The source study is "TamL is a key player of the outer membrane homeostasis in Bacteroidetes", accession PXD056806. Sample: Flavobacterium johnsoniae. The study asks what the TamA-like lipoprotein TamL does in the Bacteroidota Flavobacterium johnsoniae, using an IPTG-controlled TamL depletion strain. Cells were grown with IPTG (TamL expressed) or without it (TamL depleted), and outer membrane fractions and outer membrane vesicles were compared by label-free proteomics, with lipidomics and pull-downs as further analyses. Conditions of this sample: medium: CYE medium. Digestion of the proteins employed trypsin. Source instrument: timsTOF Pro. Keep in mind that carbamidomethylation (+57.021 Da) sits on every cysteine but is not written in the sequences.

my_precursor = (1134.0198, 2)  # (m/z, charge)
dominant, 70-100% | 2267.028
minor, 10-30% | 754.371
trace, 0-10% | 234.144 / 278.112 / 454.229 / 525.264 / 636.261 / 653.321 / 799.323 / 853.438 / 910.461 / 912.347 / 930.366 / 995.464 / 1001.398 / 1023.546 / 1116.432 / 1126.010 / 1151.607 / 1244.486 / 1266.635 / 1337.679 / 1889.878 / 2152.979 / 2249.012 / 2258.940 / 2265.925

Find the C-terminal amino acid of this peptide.
The residue is lysine (K).

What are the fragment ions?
[(234.144, "y(2) +SK"), (454.229, "y(4) +GY"), (525.264, "y(5) +A"), (653.321, "y(6) +Q"), (754.371, "y(7) +T"), (853.438, "y(8) +V"), (910.461, "y(9) +G"), (1023.546, "y(10) +L"), (1151.607, "y(11) +Q"), (1266.635, "y(12) +D"), (1337.679, "y(13) +A"), (995.464, "y(18)++"), (2152.979, "y(19) +Y"), (278.112, "b(2) +NY"), (636.261, "b(5) +TQE"), (799.323, "b(6) +Y"), (930.366, "b(7) +M"), (1001.398, "b(8) +A"), (1116.432, "b(9) +D"), (1244.486, "b(10) +Q"), (912.347, "b(7)-H2O"), (2267.028, "prec")]

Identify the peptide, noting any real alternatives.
{"NYTQEYMADQLGVTQAGYSK": 0.99}

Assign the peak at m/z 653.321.
m/z 653.321 is labelled y(6), which refers to the last 6 residues (QAGYSK), charge 1+.

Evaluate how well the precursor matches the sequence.
Error in ppm: +1.7 (calculated m/z 1134.0179).

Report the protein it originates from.
Transcriptional regulator (BKM63_20335, A0A1J7CKX5), residues 17 to 36; number of other genes with the same peptide: 1.